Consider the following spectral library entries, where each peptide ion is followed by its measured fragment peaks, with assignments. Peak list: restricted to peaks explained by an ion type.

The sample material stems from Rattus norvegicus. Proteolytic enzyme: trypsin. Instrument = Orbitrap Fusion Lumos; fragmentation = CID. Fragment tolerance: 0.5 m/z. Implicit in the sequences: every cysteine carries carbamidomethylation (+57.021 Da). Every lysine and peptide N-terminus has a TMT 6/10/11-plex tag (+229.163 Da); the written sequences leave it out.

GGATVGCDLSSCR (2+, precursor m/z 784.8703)
* 344.20 -> 4 = b2
* 387.27 -> 6 = a3
* 415.20 -> 10 = b3
* 509.25 -> 6 = y4
* 516.28 -> 13 = b4
* 587.36 -> 5 = a5
* 615.32 -> 14 = b5
* 622.26 -> 92 = y5
* 623.24 -> 4 = y5 M+1
* 737.35 -> 5 = y6
* 775.88 -> 44 = parent-H2O++
* 832.41 -> 6 = b7
* 947.43 -> 100 = b8
* 954.34 -> 26 = y8
* 1053.44 -> 8 = y9
* 1060.49 -> 18 = b9
* 1147.60 -> 15 = b10
* 1154.53 -> 9 = y10
* 1234.48 -> 4 = b11
* 1282.57 -> 5 = y12
* 1394.72 -> 7 = b12
Reliability: high